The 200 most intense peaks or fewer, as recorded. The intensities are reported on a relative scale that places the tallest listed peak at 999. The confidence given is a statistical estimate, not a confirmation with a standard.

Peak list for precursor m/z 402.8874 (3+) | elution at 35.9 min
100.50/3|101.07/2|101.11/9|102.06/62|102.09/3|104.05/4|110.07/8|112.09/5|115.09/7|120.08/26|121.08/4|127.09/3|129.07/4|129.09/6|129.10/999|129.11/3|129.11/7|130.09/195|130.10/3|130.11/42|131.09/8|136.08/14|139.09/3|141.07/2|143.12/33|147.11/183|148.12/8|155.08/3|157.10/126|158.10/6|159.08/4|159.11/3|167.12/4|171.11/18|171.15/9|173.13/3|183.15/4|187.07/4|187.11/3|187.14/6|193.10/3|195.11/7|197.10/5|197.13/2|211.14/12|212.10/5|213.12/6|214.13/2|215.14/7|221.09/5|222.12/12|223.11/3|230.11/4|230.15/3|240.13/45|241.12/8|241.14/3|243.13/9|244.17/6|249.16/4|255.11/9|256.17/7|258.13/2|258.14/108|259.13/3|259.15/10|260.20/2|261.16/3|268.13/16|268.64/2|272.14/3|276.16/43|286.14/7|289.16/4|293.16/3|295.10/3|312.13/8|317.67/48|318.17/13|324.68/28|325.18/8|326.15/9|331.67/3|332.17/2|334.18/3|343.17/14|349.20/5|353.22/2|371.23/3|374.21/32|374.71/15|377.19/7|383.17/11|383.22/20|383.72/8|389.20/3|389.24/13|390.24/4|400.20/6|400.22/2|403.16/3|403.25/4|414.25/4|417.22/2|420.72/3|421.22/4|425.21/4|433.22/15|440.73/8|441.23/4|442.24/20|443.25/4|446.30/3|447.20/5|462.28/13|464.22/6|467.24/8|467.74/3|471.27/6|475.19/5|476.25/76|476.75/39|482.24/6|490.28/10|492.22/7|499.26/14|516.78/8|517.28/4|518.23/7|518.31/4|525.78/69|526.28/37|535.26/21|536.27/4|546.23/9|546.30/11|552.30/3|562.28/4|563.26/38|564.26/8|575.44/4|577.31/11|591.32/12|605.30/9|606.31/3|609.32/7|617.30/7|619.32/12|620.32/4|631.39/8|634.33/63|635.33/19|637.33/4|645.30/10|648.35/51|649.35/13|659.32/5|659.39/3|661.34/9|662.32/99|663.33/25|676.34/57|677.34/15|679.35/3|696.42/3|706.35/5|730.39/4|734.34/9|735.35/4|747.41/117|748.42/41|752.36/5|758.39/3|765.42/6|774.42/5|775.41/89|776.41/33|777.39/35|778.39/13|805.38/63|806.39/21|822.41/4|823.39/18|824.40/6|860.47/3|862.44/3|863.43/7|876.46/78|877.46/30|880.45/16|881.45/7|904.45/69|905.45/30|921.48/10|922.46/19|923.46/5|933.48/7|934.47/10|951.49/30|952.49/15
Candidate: GVVADRGYLEK
Reliability: 99%
Competing matches: n/a
Monoisotopic mass: 1205.6404 Da; Share of listed intensity explained: 61%; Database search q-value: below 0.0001; Precursor neutral mass: 1205.640 Da
Explained peaks: 147.11 y1, 276.16 y2, 389.24 y3, 552.30 y4, 609.32 y5, 765.42 y6, 383.22 y6^2, 880.45 y7, 440.73 y7^2, 951.49 y8, 476.25 y8^2, 525.78 y9^2, 157.10 b2, 256.17 b3, 130.09 y1-NH3, 258.14 y2-H2O, 259.13 y2-NH3, 371.23 y3-H2O, 747.41 y6-H2O, 374.21 y6-H2O^2, 862.44 y7-H2O, 863.43 y7-NH3, 933.48 y8-H2O, 934.47 y8-NH3, 467.24 y8-H2O^2, 516.78 y9-H2O^2, 139.09 b2-H2O, 129.10 a2, 143.12 internal VA-CO, 159.08 internal AD-CO, 171.11 internal VA, 187.07 internal AD, 193.10 internal GY-CO, 214.13 internal RG, 215.14 internal LE-CO, 221.09 internal GY, 243.13 internal LE, 272.14 internal DR, 286.14 internal VAD, 334.18 internal GYL, 343.17 internal ADR, 377.19 internal RGY, 400.20 internal ADRG, 442.24 internal VADR, 490.28 internal RGYL, 492.22 internal DRGY, 101.11 immonium K, 102.06 immonium E, 112.09 immonium R-NH3, 129.11 immonium R, 136.08 immonium Y, 131.09 y1-NH3 isotope, 148.12 y1 isotope, 158.10 b2 isotope, 259.15 y2-H2O isotope, 374.71 y6-H2O^2 isotope, 383.72 y6^2 isotope, 390.24 y3 isotope, 441.23 y7^2 isotope, 443.25 internal VADR isotope, 467.74 y8-H2O^2 isotope, 476.75 y8^2 isotope, 517.28 y9-H2O^2 isotope, 526.28 y9^2 isotope, 748.42 y6-H2O isotope, 881.45 y7 isotope, 952.49 y8 isotope

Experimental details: Organism of origin: Mus musculus. Conditions of this sample: fraction: SAX fraction pH 11. Proteins were proteolysed with trypsin. Precursor fragmentation: HCD.